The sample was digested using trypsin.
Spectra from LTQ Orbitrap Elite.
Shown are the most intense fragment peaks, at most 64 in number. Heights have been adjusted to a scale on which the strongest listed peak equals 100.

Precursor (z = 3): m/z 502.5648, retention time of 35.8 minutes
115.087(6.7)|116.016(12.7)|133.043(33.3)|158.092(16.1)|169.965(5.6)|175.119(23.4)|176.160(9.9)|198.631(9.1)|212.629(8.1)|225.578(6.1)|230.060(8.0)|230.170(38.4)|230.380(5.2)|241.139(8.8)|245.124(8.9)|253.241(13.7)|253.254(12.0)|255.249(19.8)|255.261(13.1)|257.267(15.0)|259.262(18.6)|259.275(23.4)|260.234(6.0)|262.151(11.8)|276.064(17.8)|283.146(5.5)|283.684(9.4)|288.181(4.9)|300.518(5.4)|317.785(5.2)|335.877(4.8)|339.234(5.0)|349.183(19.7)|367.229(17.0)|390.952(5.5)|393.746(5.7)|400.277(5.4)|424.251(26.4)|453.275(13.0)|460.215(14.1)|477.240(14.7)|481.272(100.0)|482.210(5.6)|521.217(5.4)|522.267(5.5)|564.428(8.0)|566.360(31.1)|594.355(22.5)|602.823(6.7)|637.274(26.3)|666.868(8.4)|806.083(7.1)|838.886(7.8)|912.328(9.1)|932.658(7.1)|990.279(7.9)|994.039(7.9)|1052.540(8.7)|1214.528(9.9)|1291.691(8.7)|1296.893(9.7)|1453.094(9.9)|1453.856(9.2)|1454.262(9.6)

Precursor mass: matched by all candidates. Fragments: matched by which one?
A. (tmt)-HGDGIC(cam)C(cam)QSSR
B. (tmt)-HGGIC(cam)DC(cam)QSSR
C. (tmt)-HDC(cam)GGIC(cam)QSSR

Pick B, (tmt)-HGGIC(cam)DC(cam)QSSR. b and y ions matched to peaks: 8 for A, 12 for B and 6 for C.

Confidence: 99%
Peaks accounted for: 481.272: b3 | 230.170: intact tag | 133.043: imm(C(cam)) | 566.360: a4 | 424.251: b2 | 637.274: y5 | 175.119: y1 | 594.355: b4 | 349.183: y3 | 276.064: int C(cam)D | 367.229: b1 | 158.092: y1-NH3 | 477.240: y4 | 460.215: y4-NH3 | 453.275: a3 | 262.151: y2 | 912.328: y7 | 245.124: y2-NH3 | 241.139: b3++ | 212.629: b2++ | 339.234: a1